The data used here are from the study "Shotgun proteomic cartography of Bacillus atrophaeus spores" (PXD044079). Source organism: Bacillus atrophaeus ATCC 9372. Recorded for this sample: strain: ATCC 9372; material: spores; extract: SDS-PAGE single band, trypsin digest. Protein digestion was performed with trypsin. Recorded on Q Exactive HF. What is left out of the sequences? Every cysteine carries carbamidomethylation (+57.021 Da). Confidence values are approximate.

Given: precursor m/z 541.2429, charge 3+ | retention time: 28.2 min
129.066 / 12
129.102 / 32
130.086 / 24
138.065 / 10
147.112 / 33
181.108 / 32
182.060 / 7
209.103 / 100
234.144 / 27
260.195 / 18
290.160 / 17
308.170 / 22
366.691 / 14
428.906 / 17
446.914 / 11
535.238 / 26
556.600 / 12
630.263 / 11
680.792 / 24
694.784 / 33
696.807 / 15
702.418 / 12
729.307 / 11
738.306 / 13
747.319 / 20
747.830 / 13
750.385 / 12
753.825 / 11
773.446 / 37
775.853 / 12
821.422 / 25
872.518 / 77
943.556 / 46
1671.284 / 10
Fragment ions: 147.112: y1 +K, 234.144: y2 +S, 775.853: y13(2+), 129.102: y1-H2O, 130.086: y1-NH3, 535.238: precursor-H2O(3+)
Interpretation: ASVQNMSEWPEESK
How sure: about even, 60%
Not ruled out: another sequence or form, about even, 40%
Probable co-eluting peptide: HAVAVNSAALK (2+), giving 209.103: b2, 260.195: y2, 308.170: b3, 702.418: y7, 750.385: b8, 773.446: y8, 821.422: b9, 872.518: y9, 943.556: y10